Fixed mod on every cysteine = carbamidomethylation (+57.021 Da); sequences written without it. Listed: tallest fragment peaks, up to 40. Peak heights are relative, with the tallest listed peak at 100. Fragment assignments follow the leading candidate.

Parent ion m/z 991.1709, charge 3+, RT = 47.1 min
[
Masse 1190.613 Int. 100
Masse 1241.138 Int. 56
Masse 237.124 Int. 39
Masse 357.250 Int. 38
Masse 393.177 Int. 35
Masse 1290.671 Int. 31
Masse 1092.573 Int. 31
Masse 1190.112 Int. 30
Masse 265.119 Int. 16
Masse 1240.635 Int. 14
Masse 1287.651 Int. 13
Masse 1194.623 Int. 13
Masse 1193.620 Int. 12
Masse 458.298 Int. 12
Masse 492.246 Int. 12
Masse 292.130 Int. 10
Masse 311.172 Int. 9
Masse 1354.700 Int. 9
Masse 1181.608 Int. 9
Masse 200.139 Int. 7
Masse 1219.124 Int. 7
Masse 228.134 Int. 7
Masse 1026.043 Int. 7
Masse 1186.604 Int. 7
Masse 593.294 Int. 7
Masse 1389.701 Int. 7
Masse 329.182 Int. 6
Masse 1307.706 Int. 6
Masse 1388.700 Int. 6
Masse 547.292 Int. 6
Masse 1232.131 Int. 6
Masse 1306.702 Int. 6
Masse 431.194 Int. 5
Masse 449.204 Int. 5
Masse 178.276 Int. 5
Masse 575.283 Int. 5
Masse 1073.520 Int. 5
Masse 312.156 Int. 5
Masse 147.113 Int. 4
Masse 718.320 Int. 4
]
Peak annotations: 147.113: y1; 200.139: internal-QV-28; 228.134: internal-QV; 237.124: a2; 265.119: b2; 292.130: internal-YQ; 311.172: internal-QVT-18; 329.182: internal-QVT; 357.250: y3; 393.177: b3; 431.194: internal-TPMT; 449.204: internal-TPSY; 458.298: y4; 492.246: b4; 575.283: b5-18; 593.294: b5; 1092.573: y9; 1181.608: y21-17^2+; 1190.112: y21^2+; 1193.620: y10; 1194.623: y10 13C; 1232.131: y22-17^2+; 1240.635: y22^2+; 1306.702: y11; 1307.706: y11 13C
Putative peptide: TYQVTPMTPRSANAFLTPSYTWTPLK
Probability: 90%
Elemental formula: C137H207N33O39S
Precursor mass error: -1.4 ppm
Intensity explained: 56%
Bond coverage: 10 of 25
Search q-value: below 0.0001
From protein: Disks large-associated protein 5 (DLGAP5, Q15398)
Measured neutral mass: 2970.491 Da

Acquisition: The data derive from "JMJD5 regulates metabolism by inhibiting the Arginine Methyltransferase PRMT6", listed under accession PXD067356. Organisms in this study: Homo sapiens and Mus musculus. The sample: genotype: JMJD5 catalytically dead mutant. Cleaved with trypsin. Fragmentation: HCD; instrument: Orbitrap Fusion Lumos.